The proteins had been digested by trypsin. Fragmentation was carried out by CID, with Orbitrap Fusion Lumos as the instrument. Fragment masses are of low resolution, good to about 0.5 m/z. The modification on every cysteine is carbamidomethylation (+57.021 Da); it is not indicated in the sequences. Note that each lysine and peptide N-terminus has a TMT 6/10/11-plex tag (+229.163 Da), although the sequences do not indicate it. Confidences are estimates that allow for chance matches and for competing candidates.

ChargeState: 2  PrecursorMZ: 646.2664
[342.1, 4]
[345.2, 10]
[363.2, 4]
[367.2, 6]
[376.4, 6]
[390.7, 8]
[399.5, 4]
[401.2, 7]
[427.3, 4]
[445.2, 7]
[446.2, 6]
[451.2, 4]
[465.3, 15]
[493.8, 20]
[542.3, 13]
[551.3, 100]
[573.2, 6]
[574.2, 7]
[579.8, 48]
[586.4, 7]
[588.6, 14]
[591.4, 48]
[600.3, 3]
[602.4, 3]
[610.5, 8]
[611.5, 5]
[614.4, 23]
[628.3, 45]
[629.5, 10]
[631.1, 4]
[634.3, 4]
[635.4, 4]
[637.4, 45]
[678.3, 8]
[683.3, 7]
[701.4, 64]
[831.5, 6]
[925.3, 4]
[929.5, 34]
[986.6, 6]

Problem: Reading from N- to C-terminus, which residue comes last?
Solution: D, that is, aspartate.

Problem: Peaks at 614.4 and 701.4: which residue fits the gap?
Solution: The difference is 87.0, which corresponds to serine (S), residue mass 87.0.

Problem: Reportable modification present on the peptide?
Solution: No, nothing to report.

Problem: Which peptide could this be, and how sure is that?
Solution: HSCSPMGDGD
Estimated probability: 99%

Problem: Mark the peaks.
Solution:
mz,ion
363.2,y4
591.4,y6
678.3,y7
925.3,y9
367.2,b1
614.4,b3
701.4,b4
929.5,b6
465.3,b6++
986.6,b7
493.8,b7++
551.3,b8++
579.8,b9++
345.2,y4-H2O
683.3,b4-H2O
586.4,a3
637.4,precursor-H2O++